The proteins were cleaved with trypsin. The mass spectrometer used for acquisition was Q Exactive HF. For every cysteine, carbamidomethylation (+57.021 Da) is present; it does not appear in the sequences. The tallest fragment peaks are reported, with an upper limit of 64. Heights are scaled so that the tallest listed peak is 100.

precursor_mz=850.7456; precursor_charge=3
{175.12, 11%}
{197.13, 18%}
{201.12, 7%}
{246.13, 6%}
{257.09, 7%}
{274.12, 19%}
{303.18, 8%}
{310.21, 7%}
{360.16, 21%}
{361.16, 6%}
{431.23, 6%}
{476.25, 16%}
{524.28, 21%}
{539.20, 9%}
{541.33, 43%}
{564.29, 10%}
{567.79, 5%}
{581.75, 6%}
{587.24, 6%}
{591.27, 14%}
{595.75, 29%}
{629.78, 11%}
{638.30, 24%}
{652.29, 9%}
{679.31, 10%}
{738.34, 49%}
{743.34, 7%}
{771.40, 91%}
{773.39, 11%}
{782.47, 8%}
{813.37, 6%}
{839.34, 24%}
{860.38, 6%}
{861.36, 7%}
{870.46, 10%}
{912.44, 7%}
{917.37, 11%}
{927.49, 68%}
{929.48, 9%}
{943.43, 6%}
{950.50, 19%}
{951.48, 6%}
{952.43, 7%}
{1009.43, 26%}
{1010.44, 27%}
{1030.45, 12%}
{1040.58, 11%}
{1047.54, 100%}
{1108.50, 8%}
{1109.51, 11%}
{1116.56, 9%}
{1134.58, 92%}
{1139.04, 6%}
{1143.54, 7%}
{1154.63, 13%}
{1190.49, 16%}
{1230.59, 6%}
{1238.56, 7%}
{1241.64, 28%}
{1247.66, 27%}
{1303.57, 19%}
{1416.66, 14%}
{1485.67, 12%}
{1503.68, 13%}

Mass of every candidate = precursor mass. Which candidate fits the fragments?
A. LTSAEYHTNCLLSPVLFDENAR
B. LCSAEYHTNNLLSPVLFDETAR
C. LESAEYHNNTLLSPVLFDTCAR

Result: B, LCSAEYHTNNLLSPVLFDETAR.

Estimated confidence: 99%
Assigned peaks: y1 175.12 | internal PV 197.13 | internal LS 201.12 | a2 246.13 | b2 274.12 | internal PVL 310.21 | b3 361.16 | y4 476.25 | y9++ 524.28 | y10++ 567.79 | b10-NH3++ 587.24 | y5 591.27 | b10++ 595.75 | b11++ 652.29 | y6 738.34 | b13-H2O++ 743.34 | b7 861.36 | y8 950.50 | y9 1047.54 | y10 1134.58 | b10 1190.49 | y11 1247.66 | b11 1303.57 | b12 1416.66 | b13-H2O 1485.67 | b13 1503.68
Looks chimeric with: EGFEGQM[+15.9949]TADNIEVGICDANGFR/3 at m/z 849.37, with y5 564.29 | y6 679.31 | y7 839.34 | y8 952.43